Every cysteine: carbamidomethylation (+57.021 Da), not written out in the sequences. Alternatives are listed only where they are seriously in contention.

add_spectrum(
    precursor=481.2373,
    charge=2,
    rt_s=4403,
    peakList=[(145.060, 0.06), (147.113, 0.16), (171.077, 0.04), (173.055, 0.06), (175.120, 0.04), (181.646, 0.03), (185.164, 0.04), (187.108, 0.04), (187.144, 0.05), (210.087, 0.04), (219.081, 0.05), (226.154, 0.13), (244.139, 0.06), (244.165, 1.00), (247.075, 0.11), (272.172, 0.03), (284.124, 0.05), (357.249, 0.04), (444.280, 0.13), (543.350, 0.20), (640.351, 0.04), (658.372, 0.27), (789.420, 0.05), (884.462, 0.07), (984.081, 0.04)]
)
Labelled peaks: 244.165 = y2 | 658.372 = y6 | 543.350 = y5 | 147.113 = y1 | 226.154 = y2-H2O | 444.280 = y4 | 247.075 = int(DM) | 173.055 = b2 | 145.060 = a2 | 219.081 = int(DM-CO) | 789.420 = y7 | 357.249 = y3 | 187.108 = int(VS)
Call: GDMDVSLPK (prob. 0.99)
PTMs: none | Molecular formula: C40H68N10O15S | Precursor mass error: +1.5 ppm | Cleavages seen: 7 of 8 | Precursor neutral mass: 960.460 Da | Order not shown by the fragments: G1-D2

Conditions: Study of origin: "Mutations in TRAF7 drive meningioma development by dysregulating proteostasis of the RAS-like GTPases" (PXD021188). In terms of species, the sample is from Homo sapiens. Recorded for this sample: material: primary meningeal cells; extract: tryptic digest, total proteome. Cleaved with trypsin. The measurements were made on Q Exactive HF.